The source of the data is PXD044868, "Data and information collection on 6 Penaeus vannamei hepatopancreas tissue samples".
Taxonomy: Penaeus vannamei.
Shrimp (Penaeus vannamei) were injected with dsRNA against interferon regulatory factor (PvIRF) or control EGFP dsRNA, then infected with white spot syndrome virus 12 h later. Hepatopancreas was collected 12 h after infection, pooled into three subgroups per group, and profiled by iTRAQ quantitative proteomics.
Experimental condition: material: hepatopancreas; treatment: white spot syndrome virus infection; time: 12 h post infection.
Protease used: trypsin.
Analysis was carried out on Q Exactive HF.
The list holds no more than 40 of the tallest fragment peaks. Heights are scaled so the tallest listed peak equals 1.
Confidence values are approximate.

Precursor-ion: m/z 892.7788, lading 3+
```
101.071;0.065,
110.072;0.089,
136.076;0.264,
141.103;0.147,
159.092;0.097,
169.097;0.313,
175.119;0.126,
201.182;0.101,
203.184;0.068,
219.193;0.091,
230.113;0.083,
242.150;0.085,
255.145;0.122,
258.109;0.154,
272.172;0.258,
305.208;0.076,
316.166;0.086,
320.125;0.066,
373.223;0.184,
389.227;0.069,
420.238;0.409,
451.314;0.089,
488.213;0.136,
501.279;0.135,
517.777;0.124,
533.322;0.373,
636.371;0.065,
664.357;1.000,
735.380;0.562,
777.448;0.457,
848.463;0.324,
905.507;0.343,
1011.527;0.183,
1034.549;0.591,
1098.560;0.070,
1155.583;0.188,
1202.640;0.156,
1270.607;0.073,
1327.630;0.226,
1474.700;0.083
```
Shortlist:
1. (+304.21)-DIMIQEPAFGDGSYIAYQTPR (99%)
PTMs: an iTRAQ 8-plex tag on the N-terminus
Chemical formula: C113[13C]7H182N29[15N]O37S
Theoretical neutral mass: 2675.3208 Da
Intensity explained: 78%
Protein: Putative basement membrane-specific heparan sulfate proteoglycan core protein isoform X11 (C7M84_005268, A0A3R7SUV3)
Residues: 2003-2023
Taxon: Penaeus vannamei
Precursor neutral mass: 2675.315 Da
Order not shown by the fragments: M3-I4, P7-A8, A16-Y17
Annotated peaks: imm(Q) = 101.071; imm(Y) = 136.076; internal PA-CO = 141.103; internal PA = 169.097; y1 = 175.119; internal QT = 230.113; internal IQ = 242.150; y2-NH3 = 255.145; internal QE = 258.109; y2 = 272.172; internal PAF = 316.166; internal FGD = 320.125; y3 = 373.223; b1 = 420.238; internal PAFGD = 488.213; y4 = 501.279; b2 = 533.322; a3 = 636.371; y6 = 735.380; b4 = 777.448; y7 = 848.463; b5 = 905.507; y8 = 1011.527; b6 = 1034.549; y9 = 1098.560; y10 = 1155.583; b8 = 1202.640; y11 = 1270.607; y12 = 1327.630; y13 = 1474.700